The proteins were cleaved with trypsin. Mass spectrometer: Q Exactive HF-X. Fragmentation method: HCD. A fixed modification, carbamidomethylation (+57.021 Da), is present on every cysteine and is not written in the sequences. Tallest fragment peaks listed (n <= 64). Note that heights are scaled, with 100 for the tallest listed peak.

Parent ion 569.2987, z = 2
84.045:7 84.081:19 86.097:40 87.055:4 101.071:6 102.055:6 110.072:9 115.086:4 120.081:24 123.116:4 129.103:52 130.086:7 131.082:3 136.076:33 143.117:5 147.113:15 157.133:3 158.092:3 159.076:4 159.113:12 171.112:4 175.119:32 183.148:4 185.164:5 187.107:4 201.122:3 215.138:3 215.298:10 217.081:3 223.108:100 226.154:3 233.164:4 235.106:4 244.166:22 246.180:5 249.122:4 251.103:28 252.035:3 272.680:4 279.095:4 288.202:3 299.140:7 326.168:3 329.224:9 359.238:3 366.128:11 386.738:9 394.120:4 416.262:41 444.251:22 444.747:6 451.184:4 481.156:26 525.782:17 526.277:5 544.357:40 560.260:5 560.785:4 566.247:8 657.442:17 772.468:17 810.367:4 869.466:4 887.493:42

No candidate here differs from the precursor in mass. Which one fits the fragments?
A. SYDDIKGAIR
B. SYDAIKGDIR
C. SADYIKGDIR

Answer A: SYDDIKGAIR. b and y ions matched to peaks: 16 for A, 9 for B and 4 for C.

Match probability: 0.99
Annotation:
| m/z | ion |
|---|---|
| 223.108 | a2+ |
| 887.493 | y8+ |
| 416.262 | y4+ |
| 86.097 | L/I immonium |
| 544.357 | y5+ |
| 136.076 | Y immonium |
| 175.119 | y1+ |
| 251.103 | b2+ |
| 481.156 | b4+ |
| 444.251 | y8++ |
| 84.081 | K-NH3 immonium |
| 657.442 | y6+ |
| 772.468 | y7+ |
| 525.782 | y9++ |
| 366.128 | b3+ |
| 386.738 | y7++ |
| 329.224 | y6++ |
| 272.680 | y5++ |
| 560.785 | parent-NH3++ |
| 279.095 | int YD |
| 158.092 | y1-NH3+ |
| 288.202 | y2+ |
| 359.238 | y3+ |